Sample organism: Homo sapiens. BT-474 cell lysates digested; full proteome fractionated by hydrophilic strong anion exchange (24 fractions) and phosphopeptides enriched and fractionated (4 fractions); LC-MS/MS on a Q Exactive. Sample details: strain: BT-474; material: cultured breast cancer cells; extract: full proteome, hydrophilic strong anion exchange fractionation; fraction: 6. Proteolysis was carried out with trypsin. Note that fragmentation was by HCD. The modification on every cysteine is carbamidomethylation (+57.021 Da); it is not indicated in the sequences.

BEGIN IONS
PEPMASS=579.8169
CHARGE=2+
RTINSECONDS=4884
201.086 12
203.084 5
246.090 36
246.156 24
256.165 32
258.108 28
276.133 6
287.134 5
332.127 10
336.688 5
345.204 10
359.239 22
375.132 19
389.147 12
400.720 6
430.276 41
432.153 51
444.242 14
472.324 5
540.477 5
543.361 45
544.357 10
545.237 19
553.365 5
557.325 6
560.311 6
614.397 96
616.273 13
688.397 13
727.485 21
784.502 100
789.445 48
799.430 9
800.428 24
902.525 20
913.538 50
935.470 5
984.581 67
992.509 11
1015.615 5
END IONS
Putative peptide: (carb)-MAEGLALALAR (very strong, 99%)
Molecular formula: C49H87N15O15S | Monoisotopic mass: 1157.6227 Da | Protein: Golgin subfamily A member 1 (GOLGA1, Q92805) | Residues: 120-130 | Species: Homo sapiens
Annotation: {"int. AE": 201.09, "b(2)": 246.09, "y(2)": 246.16, "int. ALA": 256.17, "int. AEG": 258.11, "y(3)": 359.24, "b(3)": 375.13, "y(4)": 430.28, "b(4)": 432.15, "y(5)": 543.36, "b(5)": 545.24, "y(6)": 614.40, "b(6)": 616.27, "y(7)": 727.49, "y(8)": 784.50, "y(9)": 913.54, "y(10)": 984.58}